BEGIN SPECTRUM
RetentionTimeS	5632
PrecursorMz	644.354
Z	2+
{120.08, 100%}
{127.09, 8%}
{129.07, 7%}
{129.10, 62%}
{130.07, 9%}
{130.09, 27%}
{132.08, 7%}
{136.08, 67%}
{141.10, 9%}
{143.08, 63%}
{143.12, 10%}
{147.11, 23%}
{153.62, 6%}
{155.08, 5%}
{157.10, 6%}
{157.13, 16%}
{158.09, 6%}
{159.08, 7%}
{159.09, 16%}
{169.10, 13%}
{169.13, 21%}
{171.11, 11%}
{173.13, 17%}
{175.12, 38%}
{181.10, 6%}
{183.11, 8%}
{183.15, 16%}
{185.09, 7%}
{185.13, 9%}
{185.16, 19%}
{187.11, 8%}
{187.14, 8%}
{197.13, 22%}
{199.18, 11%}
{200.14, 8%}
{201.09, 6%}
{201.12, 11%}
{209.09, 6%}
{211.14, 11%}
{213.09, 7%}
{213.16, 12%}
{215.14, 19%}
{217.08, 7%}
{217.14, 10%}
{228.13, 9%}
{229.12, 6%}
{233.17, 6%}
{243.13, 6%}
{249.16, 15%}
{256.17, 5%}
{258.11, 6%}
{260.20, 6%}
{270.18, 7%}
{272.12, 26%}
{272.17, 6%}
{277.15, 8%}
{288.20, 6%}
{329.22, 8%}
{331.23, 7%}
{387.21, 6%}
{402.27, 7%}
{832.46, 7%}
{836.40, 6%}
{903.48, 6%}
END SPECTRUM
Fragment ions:
y1	147.11
y2	260.20
y3	331.23
y4	402.27
y8	832.46
b2	143.08
b3	272.12
y1-H2O	129.10
y1-NH3	130.09
Plausible peptides:
#1 AAEIADAMIAALK | confident, 99%
Theoretical neutral mass: 1286.6904 Da
Bond coverage: 7 of 12
Measured neutral mass: 1286.693 Da

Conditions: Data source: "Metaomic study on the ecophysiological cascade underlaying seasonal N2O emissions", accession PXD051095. The sample: organism: wastewater treatment plant microbial community; extract: total protein, tryptic peptides. The protein sample was treated with trypsin for digestion. Run on Q Exactive Plus, fragmented with HCD.